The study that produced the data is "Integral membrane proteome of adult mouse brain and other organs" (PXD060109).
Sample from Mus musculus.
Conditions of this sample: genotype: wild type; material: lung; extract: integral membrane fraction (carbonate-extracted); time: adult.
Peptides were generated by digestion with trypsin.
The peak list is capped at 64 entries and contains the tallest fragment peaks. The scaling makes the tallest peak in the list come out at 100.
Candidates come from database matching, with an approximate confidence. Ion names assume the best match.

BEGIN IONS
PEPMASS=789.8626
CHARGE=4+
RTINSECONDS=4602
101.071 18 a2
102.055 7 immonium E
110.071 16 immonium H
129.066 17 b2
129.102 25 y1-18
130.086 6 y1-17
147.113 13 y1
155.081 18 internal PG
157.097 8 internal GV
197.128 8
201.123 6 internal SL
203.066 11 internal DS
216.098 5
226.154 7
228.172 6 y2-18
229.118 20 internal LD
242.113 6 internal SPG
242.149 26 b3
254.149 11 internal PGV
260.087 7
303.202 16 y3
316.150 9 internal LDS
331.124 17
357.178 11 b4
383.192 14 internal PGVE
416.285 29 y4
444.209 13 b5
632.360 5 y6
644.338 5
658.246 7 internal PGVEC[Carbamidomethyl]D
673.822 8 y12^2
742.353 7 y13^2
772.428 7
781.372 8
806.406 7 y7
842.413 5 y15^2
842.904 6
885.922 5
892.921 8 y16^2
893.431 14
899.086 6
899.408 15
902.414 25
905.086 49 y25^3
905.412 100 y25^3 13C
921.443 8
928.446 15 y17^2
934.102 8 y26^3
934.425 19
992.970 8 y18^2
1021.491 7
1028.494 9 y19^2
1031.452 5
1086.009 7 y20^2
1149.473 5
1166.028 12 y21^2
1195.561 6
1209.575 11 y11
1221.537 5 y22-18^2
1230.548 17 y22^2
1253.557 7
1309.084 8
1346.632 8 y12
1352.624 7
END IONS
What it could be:
* GALDSPGVEC[Carbamidomethyl]DAEATSLHHSSTQC[Propionamide]TDIGVK (90%)
Intensity explained: 75%; From protein: C-type lectin domain family 14 member A (Clec14a, Q8VCP9); Location: 425-454; Organism: Mus musculus; Order not shown by the fragments: G1-A2, P6-V8, S16-L17, S20-Q23, T25-D26, G28-V29